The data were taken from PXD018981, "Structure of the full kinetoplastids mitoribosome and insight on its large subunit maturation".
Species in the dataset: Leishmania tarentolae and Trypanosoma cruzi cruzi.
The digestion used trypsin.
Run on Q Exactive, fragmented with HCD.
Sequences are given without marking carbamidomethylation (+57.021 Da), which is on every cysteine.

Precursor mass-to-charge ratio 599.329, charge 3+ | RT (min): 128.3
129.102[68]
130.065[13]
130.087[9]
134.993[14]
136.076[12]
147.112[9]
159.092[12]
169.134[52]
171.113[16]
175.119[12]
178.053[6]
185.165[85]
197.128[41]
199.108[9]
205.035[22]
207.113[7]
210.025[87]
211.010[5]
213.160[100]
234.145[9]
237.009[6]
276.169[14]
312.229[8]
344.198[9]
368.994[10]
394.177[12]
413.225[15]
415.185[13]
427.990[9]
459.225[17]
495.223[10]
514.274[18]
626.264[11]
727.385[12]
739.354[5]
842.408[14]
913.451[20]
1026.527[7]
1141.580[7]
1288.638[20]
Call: IVVPVFDLAN[+0.9840]NVTHTR (98%)
Monoisotopic mass: 1794.9628 Da | Explained intensity: 56% | Source protein: Large ribosomal subunit protein uL4m (LtaPh_1112600, A0A640KBE3) | Residues: 112-127 | Taxon: Leishmania tarentolae | Measured neutral mass: 1794.965 Da | Order not shown by the fragments: I1-V2, P4-V5, F6-D7, N11-V12
Peak annotations: 213.160: b2, 185.165: a2, 169.134: int VP-28, 197.128: int VP, 1288.638: y11, 913.451: y8, 514.274: y4, 459.225: int PVFD, 413.225: y3, 276.169: y2, 842.408: y7, 415.185: int DLAN[+0.9840], 727.385: y6, 175.119: y1, 344.198: int PVF, 312.229: b3, 207.113: y3(2+), 1026.527: y9